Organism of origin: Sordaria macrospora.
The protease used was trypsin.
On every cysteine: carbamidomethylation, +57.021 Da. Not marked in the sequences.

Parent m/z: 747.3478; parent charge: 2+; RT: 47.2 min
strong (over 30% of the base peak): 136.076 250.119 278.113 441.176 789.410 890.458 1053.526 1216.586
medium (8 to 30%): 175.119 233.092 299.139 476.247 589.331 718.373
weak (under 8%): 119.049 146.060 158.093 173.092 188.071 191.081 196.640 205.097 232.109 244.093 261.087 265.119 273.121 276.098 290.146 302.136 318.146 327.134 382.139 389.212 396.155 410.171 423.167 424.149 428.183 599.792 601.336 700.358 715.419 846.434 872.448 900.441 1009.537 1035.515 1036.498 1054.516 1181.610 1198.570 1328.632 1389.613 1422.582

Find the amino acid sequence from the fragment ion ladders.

Precursor (2+) at m/z 747.3478: neutral mass 1492.681 Da.

The y ladder begins at 19.018 (water plus a proton) and is read from the C-terminus:
y1 175.119: +156.101 = R
y2 290.146: +115.027 = D
y3 389.212: +99.066 = V
y4 476.247: +87.035 = S
y5 589.331: +113.084 = L/I
y6 718.373: +129.042 = E
y7 789.410: +71.037 = A
y8 890.458: +101.048 = T
y9 1053.526: +163.068 = Y
y10 1216.586: +163.060 = Y
From the last y ion to the intact peptide (MH+): 277.10 = a gap that may be N + Y (this step gives no order)

b series, N-terminal residue first, counted from a proton (1.007):
b2 278.113: +277.106 = a gap that may be N + Y (this step gives no order)
b3 441.176: +163.063 = Y

These steps get as far as [gap 277.106]YYTAELSVDR, leaving the gaps open. L is written for L/I.

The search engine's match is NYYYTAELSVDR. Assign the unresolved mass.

277.106 = NY (calculated 277.106)
Total: 1492.683 Da calculated, 1492.681 Da from the precursor.

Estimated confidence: confident, 99%
Marked peaks: y9 = 1053.526, a2 = 250.119, y10 = 1216.586, y8 = 890.458, imm. Y = 136.076, b3 = 441.176, y7 = 789.410, b2 = 278.113, y1 = 175.119, y6 = 718.373, y5 = 589.331, y4 = 476.247, int YY-28 = 299.139, y9-18 = 1035.515, b3-18 = 423.167, b3-17 = 424.149, int YY = 327.134, y10-18 = 1198.570, y3 = 389.212, y2 = 290.146, y8-18 = 872.448, y2-17 = 273.121, int YYT-18 = 410.171, b2-17 = 261.087, int YT = 265.119, y6-18 = 700.358, int YYT = 428.183, int TA = 173.092, y10-18^2 = 599.792, y9-17 = 1036.498, int TAE = 302.136, y1-17 = 158.093